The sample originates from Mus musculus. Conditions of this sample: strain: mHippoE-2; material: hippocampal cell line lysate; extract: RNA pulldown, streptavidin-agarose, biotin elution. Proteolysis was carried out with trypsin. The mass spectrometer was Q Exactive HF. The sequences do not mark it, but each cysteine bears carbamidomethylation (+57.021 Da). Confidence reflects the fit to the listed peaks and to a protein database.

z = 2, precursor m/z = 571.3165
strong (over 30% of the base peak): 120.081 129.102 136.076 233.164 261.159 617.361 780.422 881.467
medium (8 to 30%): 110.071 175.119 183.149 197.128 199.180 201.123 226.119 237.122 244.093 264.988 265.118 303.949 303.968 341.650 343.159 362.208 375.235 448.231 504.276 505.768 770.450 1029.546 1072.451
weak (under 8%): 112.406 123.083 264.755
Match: LFTYLESLR
Match probability: 0.99
Not ruled out: none close
Modified residues: none
Molecular formula: C54H84N12O15
Precursor error: +0.5 ppm
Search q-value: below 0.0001
Taxon: Mus musculus
Neutral mass: 1140.618 Da
Assignments:
  120.08 immonium F
  136.08 immonium Y
  175.12 y1
  201.12 internal-SL
  233.16 a2
  237.12 internal-TY-CO
  261.16 b2
  265.12 internal-TY
  362.21 b3
  375.24 y3
  504.28 y4
  505.77 y8-H2O^2+
  617.36 y5
  780.42 y6
  881.47 y7